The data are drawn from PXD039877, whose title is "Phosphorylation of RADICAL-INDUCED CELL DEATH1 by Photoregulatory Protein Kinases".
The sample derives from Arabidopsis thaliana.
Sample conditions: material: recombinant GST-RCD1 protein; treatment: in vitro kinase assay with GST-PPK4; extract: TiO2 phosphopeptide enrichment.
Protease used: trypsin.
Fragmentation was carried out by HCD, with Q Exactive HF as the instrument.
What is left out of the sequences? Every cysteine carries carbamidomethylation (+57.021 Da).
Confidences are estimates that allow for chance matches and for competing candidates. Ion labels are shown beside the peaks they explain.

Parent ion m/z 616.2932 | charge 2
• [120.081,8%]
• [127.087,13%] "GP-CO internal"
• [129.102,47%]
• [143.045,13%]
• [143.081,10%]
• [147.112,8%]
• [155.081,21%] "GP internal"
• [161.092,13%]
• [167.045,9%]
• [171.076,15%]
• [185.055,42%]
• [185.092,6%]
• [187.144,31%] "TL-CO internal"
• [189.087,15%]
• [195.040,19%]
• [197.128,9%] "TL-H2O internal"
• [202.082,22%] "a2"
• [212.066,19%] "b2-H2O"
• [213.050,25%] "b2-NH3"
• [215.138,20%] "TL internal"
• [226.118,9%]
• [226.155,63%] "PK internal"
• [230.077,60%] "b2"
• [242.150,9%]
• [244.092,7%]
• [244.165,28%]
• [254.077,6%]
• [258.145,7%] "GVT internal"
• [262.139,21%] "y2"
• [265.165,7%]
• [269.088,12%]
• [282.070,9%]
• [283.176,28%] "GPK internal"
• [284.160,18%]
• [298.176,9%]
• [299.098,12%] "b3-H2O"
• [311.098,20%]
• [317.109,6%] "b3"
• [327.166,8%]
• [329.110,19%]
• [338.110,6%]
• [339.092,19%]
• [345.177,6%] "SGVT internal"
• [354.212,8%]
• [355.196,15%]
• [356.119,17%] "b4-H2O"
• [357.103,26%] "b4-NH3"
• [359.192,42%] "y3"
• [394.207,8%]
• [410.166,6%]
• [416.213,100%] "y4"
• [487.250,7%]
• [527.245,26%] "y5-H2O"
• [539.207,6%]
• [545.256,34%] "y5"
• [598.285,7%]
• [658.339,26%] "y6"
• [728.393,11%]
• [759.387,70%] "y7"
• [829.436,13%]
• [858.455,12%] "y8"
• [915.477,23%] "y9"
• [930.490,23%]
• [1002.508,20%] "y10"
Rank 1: DNSGVTLEGPKD
Reliability: high, 99%
Molecular formula: C50H82N14O22 | Error: -0.8 ppm | Backbone bonds with an ion: 9 of 11 | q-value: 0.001